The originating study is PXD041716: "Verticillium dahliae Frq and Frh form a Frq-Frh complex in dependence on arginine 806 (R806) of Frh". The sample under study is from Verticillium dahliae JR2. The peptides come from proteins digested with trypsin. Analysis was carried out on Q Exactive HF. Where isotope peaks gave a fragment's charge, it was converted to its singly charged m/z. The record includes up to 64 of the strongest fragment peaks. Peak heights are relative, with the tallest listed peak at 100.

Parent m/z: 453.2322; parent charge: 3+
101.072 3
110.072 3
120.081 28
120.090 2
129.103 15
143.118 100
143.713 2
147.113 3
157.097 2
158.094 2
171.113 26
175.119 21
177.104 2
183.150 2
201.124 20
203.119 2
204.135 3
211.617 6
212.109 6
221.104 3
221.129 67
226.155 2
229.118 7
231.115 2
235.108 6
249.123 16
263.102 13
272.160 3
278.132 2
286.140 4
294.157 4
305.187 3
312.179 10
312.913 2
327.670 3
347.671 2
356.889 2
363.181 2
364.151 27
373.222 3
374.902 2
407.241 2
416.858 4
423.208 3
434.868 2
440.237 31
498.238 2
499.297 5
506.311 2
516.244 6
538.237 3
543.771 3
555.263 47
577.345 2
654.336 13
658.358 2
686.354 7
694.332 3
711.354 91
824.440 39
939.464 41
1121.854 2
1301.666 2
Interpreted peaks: y(1) +R at 175.119; y(2) +H at 312.179; y(3) +Q at 440.237; y(4) +D at 555.263; y(4)²⁺ at 278.132; y(5) +V at 654.336; y(5)²⁺ at 327.670; y(6) +G at 711.354; y(7) +L at 824.440; y(8) +D at 939.464; y(9)²⁺ +F at 543.771; b(2) +GL at 171.113; b(3) +T at 272.160; y(1)-NH3 at 158.094; y(3)-NH3 at 423.208; y(3)-NH3²⁺ at 212.109; y(4)-NH3 at 538.237; y(6)-NH3 at 694.332; y(6)-NH3²⁺ at 347.671; b(5)-H2O at 516.244; b(7)-H2O at 686.354; a(2) at 143.118; int(GV-CO) at 129.103; int(GV) at 157.097; int(DL-CO) at 201.124; int(TF-CO) at 221.129; int(DL) at 229.118; int(TF-H2O) at 231.115; int(FD-CO) at 235.108; int(TF) at 249.123; int(FD) at 263.102; int(DLG) at 286.140; int(TFD) at 364.151; Q immonium at 101.072; H immonium at 110.072; F immonium at 120.081
Peptide matches:
#1 GLTFDLGVDQHR, probability 0.99
PTMs: none | Theoretical neutral mass: 1356.6786 Da | Error: -2.8 ppm | Matched intensity: 91% | Cleavages seen: 10 of 11 | Neutral mass: 1356.675 Da | Order taken from the database: G1-L2